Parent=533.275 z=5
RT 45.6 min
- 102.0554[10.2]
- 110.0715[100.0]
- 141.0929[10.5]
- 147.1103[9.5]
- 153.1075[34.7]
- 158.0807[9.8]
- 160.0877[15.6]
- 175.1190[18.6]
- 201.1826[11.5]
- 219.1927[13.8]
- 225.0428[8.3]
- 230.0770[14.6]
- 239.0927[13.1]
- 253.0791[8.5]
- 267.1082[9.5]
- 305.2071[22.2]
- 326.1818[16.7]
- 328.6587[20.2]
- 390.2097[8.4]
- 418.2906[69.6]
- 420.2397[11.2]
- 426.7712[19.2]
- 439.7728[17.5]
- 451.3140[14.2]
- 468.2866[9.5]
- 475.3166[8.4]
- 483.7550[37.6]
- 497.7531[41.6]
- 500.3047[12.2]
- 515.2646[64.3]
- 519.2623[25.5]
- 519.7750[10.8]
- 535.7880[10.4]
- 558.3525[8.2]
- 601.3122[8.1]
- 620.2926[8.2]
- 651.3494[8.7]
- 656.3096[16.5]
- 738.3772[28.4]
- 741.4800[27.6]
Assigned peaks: {"175.1190": "y1", "390.2097": "y3", "656.3096": "y5", "328.6587": "y5++", "620.2926": "y15+++", "418.2906": "b1", "475.3166": "b2", "535.7880": "b7++", "601.3122": "b8++", "558.3525": "b3-H2O", "102.0554": "immonium E", "110.0715": "immonium H"}
First choice: [iTRAQ8plex]-IGTVEHEMLHTLGFHHEQSR - strong, 90%
Calculated mass: 2661.3389 Da; Observed mass: 2661.339 Da

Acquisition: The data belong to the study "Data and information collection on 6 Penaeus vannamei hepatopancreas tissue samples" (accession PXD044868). Sample source (organism): Penaeus vannamei. Conditions of this sample: material: hepatopancreas; treatment: white spot syndrome virus infection; time: 12 h post infection. The enzyme used for digestion was trypsin. Acquisition was done on Q Exactive HF.